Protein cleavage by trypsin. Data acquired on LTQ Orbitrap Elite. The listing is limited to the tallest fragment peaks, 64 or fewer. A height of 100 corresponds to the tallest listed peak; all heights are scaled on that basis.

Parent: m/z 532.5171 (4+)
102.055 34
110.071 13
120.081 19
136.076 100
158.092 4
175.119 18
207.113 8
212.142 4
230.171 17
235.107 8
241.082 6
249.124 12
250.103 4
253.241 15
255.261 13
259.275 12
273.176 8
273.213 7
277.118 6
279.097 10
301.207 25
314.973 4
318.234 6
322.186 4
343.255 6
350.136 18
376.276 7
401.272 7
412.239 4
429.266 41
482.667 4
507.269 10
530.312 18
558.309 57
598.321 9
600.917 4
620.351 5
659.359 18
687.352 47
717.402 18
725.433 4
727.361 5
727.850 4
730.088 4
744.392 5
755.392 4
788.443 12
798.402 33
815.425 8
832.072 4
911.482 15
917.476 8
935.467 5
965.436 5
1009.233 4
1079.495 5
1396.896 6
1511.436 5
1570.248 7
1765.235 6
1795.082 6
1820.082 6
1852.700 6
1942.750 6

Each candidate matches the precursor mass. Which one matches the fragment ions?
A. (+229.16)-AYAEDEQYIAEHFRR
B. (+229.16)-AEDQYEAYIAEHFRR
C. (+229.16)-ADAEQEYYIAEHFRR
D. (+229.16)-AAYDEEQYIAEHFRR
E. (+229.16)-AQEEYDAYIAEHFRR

E; (+229.16)-AQEEYDAYIAEHFRR. Series b and y, matched ions: 4 for A, 6 for B, 4 for C, 4 for D and 8 for E.

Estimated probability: 0.99
What each peak is: immonium E at 102.055; immonium H at 110.071; immonium F at 120.081; immonium Y at 136.076; y1-NH3 at 158.092; y1 at 175.119; internal AY-CO at 207.113; tag ion at 230.171; internal AY at 235.107; a1 at 273.213; internal YD at 279.097; b1 at 301.207; internal YDA at 350.136; a2 at 401.272; b2-NH3 at 412.239; b2 at 429.266; a3 at 530.312; b3 at 558.309; y4-NH3 at 598.321; a4 at 659.359; b4 at 687.352; y5-NH3 at 727.361; y5 at 744.392; y6-NH3 at 798.402; y6 at 815.425; y7-NH3 at 911.482; b6 at 965.436